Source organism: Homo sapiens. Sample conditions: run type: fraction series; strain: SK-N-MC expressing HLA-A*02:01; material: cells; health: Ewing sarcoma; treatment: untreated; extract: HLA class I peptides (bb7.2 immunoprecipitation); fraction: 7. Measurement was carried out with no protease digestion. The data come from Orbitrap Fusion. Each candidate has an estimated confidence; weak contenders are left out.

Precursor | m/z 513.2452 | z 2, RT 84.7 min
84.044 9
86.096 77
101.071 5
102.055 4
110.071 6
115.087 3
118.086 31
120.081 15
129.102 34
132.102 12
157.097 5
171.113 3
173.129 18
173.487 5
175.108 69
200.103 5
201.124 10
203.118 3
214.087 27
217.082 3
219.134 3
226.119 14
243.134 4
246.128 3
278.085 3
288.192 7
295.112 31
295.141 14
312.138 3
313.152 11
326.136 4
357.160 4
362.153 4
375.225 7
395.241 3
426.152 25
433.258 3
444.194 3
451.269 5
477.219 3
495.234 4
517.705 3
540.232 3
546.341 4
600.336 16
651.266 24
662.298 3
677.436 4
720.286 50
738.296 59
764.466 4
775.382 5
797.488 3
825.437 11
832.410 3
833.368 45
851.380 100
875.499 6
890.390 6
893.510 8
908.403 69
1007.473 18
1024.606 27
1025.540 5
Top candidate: FM(ox)MPQSLGV
Est. probability: 99%
Mass error: +3.6 ppm; Intensity explained: 75%; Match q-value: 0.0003; Protein match: Cysteine protease ATG4B (ATG4B, Q9Y4P1); Protein positions: 247-255; Organism: Homo sapiens; Measured neutral mass: 1024.476 Da; Order not shown by the fragments: F1-M2, P4-Q5
Interpreted peaks: 118.086 -> y1, 175.108 -> y2, 288.192 -> y3, 375.225 -> y4, 600.336 -> y6, 295.112 -> b2, 426.152 -> b3, 651.266 -> b5, 738.296 -> b6, 851.380 -> b7, 908.403 -> b8, 157.097 -> y2-H2O, 362.153 -> b3-CH4SO, 720.286 -> b6-H2O, 833.368 -> b7-H2O, 890.390 -> b8-H2O, 171.113 -> internal LG, 173.129 -> internal SL-CO, 201.124 -> internal SL, 226.119 -> internal PQ, 295.141 -> internal PQS-H2O, 313.152 -> internal PQS, 357.160 -> internal MPQ, 444.194 -> internal MPQS, 84.044 -> imm Q-NH3, 86.096 -> imm L/I, 101.071 -> imm Q, 120.081 -> imm F